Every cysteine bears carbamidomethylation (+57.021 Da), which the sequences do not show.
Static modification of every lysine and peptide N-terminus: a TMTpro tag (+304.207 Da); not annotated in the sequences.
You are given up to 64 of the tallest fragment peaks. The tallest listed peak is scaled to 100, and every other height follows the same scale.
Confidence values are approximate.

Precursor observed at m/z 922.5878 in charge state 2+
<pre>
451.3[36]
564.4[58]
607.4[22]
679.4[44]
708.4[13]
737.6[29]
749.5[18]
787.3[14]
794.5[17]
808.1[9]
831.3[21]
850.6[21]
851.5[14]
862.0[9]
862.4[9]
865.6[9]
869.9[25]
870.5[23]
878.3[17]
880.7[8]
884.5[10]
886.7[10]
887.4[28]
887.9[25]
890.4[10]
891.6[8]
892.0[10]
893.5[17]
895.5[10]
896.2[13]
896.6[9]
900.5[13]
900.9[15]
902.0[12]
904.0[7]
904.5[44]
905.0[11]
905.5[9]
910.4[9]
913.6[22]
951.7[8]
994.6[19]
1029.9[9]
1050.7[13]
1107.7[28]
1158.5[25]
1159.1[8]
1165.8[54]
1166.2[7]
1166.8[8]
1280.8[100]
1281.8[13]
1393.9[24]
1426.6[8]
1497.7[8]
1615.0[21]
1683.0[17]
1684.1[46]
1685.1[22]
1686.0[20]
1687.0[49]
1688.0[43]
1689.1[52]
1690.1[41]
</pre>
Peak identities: y1 at 451.3, y2 at 564.4, y3 at 679.4, b1 at 737.6, y4 at 794.5, b2 at 850.6, b2 13C at 851.5, y5 at 893.5, precursor-H2O++ at 913.6, b3 at 951.7, y6 at 994.6, b4 at 1050.7, y7 at 1107.7, b5 at 1165.8, b6 at 1280.8, b6 13C at 1281.8, b7 at 1393.9
Assignment: KLTVDDLK
Match probability: 99%
Alternative assignments: none close
Mods: only the fixed ones | Explained intensity: 38% | Neutral mass: 1843.161 Da

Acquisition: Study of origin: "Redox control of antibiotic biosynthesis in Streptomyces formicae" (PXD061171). The analysed material came from Streptomyces formicae. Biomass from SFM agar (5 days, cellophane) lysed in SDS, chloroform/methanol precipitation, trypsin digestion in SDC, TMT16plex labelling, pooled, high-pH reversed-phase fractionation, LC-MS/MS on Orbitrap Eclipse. Sample conditions: material: whole-cell biomass; medium: SFM agar; time: 5 days growth. Cleavage enzyme: trypsin. The peptide ions were fragmented by CID; the mass spectrometer was Orbitrap Eclipse. Low-resolution MS/MS; allow 0.5 m/z on fragment masses.